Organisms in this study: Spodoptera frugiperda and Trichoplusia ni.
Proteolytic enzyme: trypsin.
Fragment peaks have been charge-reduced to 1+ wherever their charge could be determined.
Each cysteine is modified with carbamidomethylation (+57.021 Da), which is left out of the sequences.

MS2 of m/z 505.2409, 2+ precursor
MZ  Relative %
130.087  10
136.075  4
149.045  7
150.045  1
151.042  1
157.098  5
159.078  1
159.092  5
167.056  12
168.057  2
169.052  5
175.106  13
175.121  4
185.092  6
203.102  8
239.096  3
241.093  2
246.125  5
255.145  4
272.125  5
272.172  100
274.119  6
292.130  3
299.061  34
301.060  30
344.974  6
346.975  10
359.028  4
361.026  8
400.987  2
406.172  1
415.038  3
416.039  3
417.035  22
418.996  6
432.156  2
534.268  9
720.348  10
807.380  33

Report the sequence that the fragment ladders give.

The precursor sits at m/z 505.2409 with charge 2+, so the neutral mass is 1008.467 Da.

y ions in order from the C-terminus, measured from water plus a proton (19.018):
y1 175.121: +156.103 = R
y2 272.172: +97.051 = P
y4 534.268: +262.096 = a gap consistent with D + F, or M + M
y5 720.348: +186.080 = W
y6 807.380: +87.032 = S
From the final y ion to the whole peptide (MH+): 202.09 = a gap consistent with A + M, or T + T

Putting the steps together: {202.09}SW{262.096}PR. This is not a full sequence.

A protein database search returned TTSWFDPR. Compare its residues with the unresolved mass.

202.09 = TT (calculated 202.095)
262.096 = FD (calculated 262.095)
Total: 1008.466 Da calculated, 1008.467 Da from the precursor.

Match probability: 0.99
Fragment ions:
mz,ion
159.092,Imm-W
175.106,a(2)
175.121,y(1)
185.092,b(2)-H2O
203.102,b(2)
246.125,internal SW-CO
255.145,y(2)-NH3
272.125,b(3)-H2O
272.172,y(2)
274.119,internal SW
534.268,y(4)
720.348,y(5)
807.380,y(6)